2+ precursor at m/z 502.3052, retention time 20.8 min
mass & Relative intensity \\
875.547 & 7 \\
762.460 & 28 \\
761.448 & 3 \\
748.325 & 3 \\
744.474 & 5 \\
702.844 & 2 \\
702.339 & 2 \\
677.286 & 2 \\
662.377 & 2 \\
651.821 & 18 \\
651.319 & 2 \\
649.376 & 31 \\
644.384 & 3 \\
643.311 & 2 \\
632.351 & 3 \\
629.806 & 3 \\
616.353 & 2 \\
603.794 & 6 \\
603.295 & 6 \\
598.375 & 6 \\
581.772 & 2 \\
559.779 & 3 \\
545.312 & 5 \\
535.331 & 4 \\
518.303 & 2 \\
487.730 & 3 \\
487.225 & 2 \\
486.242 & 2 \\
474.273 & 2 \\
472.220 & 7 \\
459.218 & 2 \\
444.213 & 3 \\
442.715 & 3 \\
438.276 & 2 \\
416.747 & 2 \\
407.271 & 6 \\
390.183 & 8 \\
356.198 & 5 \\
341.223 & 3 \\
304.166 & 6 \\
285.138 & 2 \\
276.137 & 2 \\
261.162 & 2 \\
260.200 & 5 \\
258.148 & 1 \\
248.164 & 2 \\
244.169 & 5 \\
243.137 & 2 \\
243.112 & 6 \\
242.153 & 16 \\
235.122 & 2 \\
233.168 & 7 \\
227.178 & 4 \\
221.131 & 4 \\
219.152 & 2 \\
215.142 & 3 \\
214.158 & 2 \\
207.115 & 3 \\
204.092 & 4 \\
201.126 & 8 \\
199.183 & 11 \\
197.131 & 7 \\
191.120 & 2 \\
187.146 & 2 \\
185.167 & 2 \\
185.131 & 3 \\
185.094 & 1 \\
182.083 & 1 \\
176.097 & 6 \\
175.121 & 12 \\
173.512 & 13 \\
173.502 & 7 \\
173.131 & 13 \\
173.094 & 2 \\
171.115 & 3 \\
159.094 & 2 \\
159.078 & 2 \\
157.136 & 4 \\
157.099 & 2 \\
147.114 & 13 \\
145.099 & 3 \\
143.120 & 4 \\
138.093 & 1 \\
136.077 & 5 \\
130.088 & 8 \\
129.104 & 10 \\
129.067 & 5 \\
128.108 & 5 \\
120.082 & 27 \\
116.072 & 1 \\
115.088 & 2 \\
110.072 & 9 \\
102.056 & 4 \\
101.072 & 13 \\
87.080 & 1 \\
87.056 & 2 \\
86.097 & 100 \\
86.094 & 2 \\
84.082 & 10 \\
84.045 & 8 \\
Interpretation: GALLNQFIK
How sure: secure, 99%
Modified residues: none; Elemental formula: C47H78N12O12; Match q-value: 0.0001; Protein: Translation initiation factor eIF2B subunit delta (GCD2, P12754); Position in protein: 548-556; Residues the ladder does not order: G1-A2
Peak labels: {"immonium Q-17": 84.045, "immonium K-17": 84.082, "immonium L/I": 86.097, "immonium N": 87.056, "a2": 101.072, "immonium F": 120.082, "b2": 129.067, "y1-18": 129.104, "y1-17": 130.088, "y1": 147.114, "internal AL-28": 157.136, "internal AL": 185.131, "internal LL-28": 199.183, "a3": 214.158, "internal LL": 227.178, "internal FI-28": 233.168, "b3": 242.153, "internal NQ": 243.112, "y2": 260.200, "internal FI": 261.162, "internal QF": 276.137, "internal LLN": 341.223, "internal LNQ": 356.198, "internal NQF": 390.183, "y3": 407.271, "y7^2+": 438.276, "y4-17": 518.303, "y4": 535.331, "y5-17": 632.351, "y5": 649.376, "y6": 762.460, "y7": 875.547}

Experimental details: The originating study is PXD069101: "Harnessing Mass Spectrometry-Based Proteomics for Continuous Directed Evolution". The sample is from Saccharomyces cerevisiae. Yeast OrthoRep populations carrying the Arabidopsis methionine synthases AtMS1 or AtMS2 were continuously evolved under rising selenomethionine in methionine-free medium. Label-free untargeted proteomics compared evolved with unevolved (starter) populations of each enzyme to assess target enzyme abundance and host methionine metabolic adaptation. Proteolytic enzyme: trypsin. Which fragmentation method? HCD.